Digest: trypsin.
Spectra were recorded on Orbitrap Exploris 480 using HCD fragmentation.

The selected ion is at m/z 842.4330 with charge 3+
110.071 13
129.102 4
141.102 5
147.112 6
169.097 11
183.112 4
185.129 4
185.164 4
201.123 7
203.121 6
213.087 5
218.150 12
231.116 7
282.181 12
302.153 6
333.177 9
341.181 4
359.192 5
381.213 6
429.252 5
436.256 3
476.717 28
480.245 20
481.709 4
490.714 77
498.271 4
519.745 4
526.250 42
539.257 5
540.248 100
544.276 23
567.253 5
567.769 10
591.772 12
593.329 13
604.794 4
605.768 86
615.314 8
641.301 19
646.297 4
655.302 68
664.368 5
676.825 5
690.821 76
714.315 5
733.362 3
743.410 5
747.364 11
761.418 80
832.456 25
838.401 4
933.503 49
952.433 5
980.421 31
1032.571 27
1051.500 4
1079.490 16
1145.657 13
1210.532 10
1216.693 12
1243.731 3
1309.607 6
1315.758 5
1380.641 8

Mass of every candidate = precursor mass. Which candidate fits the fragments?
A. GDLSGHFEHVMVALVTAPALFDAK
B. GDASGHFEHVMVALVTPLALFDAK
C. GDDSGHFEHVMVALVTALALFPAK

The peptide is GDLSGHFEHVMVALVTAPALFDAK (A).

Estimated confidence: 99%
Fragment matches: 110.071 is H immonium | 129.102 is y1-H2O | 141.102 is int AP-CO | 147.112 is y1 | 169.097 is int AP | 185.129 is int AL | 201.123 is y2-NH3 | 203.121 is int VM-CO | 218.150 is y2 | 231.116 is int VM | 282.181 is int PAL | 302.153 is int MVA | 333.177 is y3 | 341.181 is int TAPA | 381.213 is y7++ | 429.252 is int PALF | 480.245 is y4 | 481.709 is b9-H2O++ | 490.714 is b9++ | 539.257 is a6 | 540.248 is b10++ | 544.276 is int PALFD | 567.253 is b6 | 593.329 is y5 | 605.768 is b11++ | 615.314 is int PALFDA | 646.297 is b12-H2O++ | 655.302 is b12++ | 664.368 is y6 | 690.821 is b13++ | 714.315 is b7 | 743.410 is y7-H2O | 747.364 is b14++ | 761.418 is y7 | 832.456 is y8 | 933.503 is y9 | 980.421 is b9 | 1032.571 is y10 | 1051.500 is a10 | 1079.490 is b10 | 1145.657 is y11 | 1210.532 is b11 | 1216.693 is y12 | 1309.607 is b12 | 1315.758 is y13 | 1380.641 is b13